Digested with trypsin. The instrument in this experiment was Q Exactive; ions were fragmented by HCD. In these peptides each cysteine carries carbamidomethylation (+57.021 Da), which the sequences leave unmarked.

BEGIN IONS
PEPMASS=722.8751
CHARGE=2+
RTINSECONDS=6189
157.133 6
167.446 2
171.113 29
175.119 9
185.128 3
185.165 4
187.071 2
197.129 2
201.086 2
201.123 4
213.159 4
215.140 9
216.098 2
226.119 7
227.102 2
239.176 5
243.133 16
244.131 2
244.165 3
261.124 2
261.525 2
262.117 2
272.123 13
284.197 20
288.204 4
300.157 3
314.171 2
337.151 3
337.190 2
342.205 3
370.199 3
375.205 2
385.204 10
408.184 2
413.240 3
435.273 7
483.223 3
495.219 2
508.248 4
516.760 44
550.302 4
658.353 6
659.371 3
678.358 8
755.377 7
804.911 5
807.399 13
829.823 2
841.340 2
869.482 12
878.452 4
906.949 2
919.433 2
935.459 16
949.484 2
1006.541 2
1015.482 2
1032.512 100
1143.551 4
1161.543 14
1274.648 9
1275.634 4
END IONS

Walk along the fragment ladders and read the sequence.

Precursor record: m/z 722.8751 | charge 2+ | neutral mass 1443.736 Da.

Start at 19.018 (water plus a proton) and follow the y series from the C-terminus:
y1 175.119: +156.101 = R
y2 288.204: +113.085 = L/I
y3 435.273: +147.069 = F
y4 550.302: +115.029 = D
y5 678.358: +128.056 = Q
y6 807.399: +129.041 = E
y7 935.459: +128.060 = Q
y8 1032.512: +97.053 = P
y10 1274.648: +242.136 = a gap that may be E + L/I, or K + N (this step gives no order)
Interval from the last y ion to the full peptide (MH+): 170.09 = a gap that may be A + V, or G + L/I (this step gives no order)

Beginning at a proton (1.007), read the b ions from the N-terminus:
b2 171.113: +170.106 = a gap that may be A + V, or G + L/I (this step gives no order)
b3 284.197: +113.084 = L/I
b4 413.240: +129.043 = E

What the steps support is [170.106]LEPQEQDFLR; they leave the rest open. L is written for L/I.

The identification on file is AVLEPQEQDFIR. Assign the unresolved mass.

- AV: calculated 170.106, observed 170.106
The peptide's calculated mass is 1443.736 Da.

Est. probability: 0.99
Peak assignments: 175.119 = y1, 288.204 = y2, 435.273 = y3, 550.302 = y4, 678.358 = y5, 807.399 = y6, 935.459 = y7, 1032.512 = y8, 516.760 = y8²⁺, 1274.648 = y10, 171.113 = b2, 284.197 = b3, 413.240 = b4, 1015.482 = y8-NH3, 508.248 = y8-NH3²⁺, 1143.551 = y9-H2O, 185.165 = VL-CO internal, 213.159 = VL internal, 215.140 = LE-CO internal, 226.119 = PQ internal, 227.102 = EP internal, 243.133 = LE internal, 342.205 = VLE internal, 483.223 = PQEQ internal